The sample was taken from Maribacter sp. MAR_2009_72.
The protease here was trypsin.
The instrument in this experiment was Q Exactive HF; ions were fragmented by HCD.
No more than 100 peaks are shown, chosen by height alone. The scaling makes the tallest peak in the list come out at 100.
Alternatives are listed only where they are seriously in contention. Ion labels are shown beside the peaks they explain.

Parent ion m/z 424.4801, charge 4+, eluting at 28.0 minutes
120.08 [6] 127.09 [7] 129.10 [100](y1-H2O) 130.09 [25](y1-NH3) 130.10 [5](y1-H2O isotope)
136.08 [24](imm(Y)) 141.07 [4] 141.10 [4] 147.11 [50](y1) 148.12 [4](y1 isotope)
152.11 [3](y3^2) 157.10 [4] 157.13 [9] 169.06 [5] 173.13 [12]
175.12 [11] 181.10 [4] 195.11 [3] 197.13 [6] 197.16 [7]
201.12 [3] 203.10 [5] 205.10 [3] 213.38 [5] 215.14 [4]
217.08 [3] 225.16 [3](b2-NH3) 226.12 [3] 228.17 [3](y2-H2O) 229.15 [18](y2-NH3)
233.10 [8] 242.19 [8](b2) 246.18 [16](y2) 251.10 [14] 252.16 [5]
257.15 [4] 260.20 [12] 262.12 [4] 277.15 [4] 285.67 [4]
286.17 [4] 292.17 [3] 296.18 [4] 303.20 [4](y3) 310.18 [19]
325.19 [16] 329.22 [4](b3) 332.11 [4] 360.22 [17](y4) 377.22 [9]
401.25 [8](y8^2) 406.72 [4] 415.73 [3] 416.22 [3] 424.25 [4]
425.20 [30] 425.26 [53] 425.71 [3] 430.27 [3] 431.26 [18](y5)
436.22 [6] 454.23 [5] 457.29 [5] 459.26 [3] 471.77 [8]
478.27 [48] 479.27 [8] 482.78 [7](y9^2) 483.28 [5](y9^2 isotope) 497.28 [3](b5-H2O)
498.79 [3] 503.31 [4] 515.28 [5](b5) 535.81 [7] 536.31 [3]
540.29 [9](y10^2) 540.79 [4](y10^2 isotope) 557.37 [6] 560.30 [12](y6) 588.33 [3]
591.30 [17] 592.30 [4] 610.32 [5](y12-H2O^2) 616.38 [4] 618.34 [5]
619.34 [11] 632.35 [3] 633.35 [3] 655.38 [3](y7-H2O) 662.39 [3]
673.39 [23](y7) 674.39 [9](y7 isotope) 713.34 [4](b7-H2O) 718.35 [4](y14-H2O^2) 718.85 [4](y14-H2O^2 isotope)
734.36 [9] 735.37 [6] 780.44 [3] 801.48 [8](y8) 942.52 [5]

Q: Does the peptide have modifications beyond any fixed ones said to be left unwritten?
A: Nope.

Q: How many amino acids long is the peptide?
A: It contains 16 residues.

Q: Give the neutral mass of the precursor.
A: The expression (m/z − 1.00728) × 4 evaluates to 1693.891 Da.

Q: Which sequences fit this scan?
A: KLSEGTDYKLEAGGVK, probability 99%

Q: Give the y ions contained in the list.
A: y1, y2, y3, y4, y5, y6, y7, y8, y9 and y10.

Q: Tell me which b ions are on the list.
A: b2, b3 and b5.